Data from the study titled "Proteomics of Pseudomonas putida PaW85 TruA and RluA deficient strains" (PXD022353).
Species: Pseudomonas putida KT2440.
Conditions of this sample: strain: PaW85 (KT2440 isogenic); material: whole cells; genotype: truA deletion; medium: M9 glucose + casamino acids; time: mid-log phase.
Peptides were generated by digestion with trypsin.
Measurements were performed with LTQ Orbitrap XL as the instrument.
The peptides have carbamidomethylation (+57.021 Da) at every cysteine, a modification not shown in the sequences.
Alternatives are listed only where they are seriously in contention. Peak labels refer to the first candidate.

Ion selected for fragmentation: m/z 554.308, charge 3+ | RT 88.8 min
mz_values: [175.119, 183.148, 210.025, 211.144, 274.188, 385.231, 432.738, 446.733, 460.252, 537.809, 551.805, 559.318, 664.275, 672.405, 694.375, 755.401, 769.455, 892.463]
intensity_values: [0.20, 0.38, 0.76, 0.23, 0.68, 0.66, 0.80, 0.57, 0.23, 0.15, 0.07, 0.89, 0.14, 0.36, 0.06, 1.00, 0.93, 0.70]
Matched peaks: y(1) = 175.119, y(2) = 274.188, y(4) = 460.252, y(5) = 559.318, y(6) = 672.405, y(7) = 769.455, y(7)++ = 385.231, b(6) = 755.401, b(7) = 892.463, b(7)++ = 446.733, b(9)++ = 551.805, b(12)++ = 694.375, int(PL-CO) = 183.148, int(PL) = 211.144
Peptide candidates: {"LRELQDHPLVGEVR": "almost certain"}
PTMs: none | Calculated monoisotopic mass: 1659.9057 Da | Matched intensity: 79% | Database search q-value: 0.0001